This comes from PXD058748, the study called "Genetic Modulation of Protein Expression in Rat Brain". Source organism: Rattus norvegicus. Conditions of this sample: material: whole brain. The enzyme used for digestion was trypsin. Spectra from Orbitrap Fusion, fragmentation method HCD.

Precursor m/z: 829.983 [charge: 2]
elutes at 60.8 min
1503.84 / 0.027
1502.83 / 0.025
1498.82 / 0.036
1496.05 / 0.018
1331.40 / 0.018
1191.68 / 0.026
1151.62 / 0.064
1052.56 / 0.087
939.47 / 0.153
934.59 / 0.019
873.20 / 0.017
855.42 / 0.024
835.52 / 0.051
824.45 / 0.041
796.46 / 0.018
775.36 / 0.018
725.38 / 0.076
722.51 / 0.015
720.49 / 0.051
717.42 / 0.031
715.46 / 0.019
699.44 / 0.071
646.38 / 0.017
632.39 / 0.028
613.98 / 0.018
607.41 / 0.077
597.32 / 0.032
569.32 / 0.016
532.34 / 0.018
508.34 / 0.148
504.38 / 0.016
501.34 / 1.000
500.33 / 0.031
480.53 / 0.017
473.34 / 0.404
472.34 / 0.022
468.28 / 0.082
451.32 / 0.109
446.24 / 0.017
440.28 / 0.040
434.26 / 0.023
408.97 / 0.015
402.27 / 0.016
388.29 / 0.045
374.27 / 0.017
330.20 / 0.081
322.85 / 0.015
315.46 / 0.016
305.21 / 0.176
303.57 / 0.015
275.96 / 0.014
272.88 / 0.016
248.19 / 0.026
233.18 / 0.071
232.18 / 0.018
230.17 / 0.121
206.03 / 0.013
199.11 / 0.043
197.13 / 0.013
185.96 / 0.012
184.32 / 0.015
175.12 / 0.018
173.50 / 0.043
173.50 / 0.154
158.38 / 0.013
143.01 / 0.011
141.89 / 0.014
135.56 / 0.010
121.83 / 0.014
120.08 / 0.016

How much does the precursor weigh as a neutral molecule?
Subtract 1.00728 from the m/z and multiply the result by 2: 1657.951 Da.

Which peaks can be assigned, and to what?
* 451.32 = y1
* 508.34 = y2
* 607.41 = y3
* 720.49 = y4
* 835.52 = y5
* 934.59 = y6
* 1191.68 = y8
* 468.28 = b1
* 597.32 = b2
* 725.38 = b3
* 824.45 = b4
* 939.47 = b5
* 1052.56 = b6
* 1151.62 = b7
* 440.28 = a1
* 569.32 = a2
* 796.46 = a4
* 305.21 = intact tag

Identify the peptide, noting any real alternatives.
[TMTpro]-YEQVDLVGK[TMTpro], very high, 99%